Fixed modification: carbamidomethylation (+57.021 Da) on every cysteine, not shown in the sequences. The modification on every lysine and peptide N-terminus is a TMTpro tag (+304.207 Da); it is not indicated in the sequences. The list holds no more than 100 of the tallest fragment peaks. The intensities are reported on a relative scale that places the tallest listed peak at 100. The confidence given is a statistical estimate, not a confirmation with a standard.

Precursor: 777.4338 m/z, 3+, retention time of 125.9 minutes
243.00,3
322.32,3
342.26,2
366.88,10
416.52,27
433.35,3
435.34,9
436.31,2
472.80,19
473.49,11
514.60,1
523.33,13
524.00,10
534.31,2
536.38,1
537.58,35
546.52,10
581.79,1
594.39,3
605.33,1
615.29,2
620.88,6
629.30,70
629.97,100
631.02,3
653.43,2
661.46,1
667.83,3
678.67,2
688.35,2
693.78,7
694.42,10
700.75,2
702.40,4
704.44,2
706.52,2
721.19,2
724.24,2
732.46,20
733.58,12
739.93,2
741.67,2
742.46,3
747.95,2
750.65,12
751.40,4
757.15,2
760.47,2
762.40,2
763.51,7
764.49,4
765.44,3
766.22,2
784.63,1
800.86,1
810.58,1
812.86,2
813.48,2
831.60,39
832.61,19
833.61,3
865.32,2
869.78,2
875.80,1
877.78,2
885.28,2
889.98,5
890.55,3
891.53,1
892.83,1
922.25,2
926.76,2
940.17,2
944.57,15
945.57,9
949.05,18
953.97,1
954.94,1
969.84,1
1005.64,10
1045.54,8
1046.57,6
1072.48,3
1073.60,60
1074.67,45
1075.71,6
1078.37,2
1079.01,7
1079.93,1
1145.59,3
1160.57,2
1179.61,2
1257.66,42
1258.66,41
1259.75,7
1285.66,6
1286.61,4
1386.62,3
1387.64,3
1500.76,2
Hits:
1. QIWVLEPDPGQGTAVLFR | 99%
Elemental formula: C102[13C]7H169N25[15N]2O29
Calculated mass: 2329.2755 Da
Mass error: +1.7 ppm
Bonds covered: 12 of 17
Precursor neutral mass: 2329.280 Da
Peak labels: 629.30 (y12(2+)), 1073.60 (b6), 1074.67 (b6 M+1), 1257.66 (y12), 1258.66 (y12 M+1), 831.60 (b4), 537.58 (b6(2+)), 416.52 (b4(2+)), 732.46 (b3), 832.61 (b4 M+1), 472.80 (b5(2+)), 944.57 (b5), 523.33 (y10(2+)), 750.65 (y14(2+)), 546.52 (b2), 366.88 (b3(2+)), 945.57 (b5 M+1), 435.34 (y3), 1045.54 (y10), 763.51 (y7), 693.78 (y13(2+)), 1046.57 (y10 M+1), 1285.66 (b8), 889.98 (b14-H2O(2+)), 1286.61 (b8 M+1), 764.49 (y7 M+1), 322.32 (y2), 433.35 (b1), 1386.62 (y13), 436.31 (y3 M+1), 1160.57 (y11), 534.31 (y4)

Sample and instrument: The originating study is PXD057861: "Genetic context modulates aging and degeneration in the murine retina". Sampled organism(s): Mus musculus. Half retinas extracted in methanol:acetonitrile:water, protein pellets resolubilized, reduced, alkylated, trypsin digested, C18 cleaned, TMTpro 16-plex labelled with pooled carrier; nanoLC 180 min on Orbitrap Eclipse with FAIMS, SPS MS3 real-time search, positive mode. Conditions of this sample: material: retina; mixed conditions: nine mouse strains at 4, 12 and 18 months, both sexes, plus pooled carrier channel. The digesting enzyme was trypsin. The instrument was Orbitrap Eclipse, and the fragmentation method was CID. Fragment masses are of low resolution, good to about 0.5 m/z.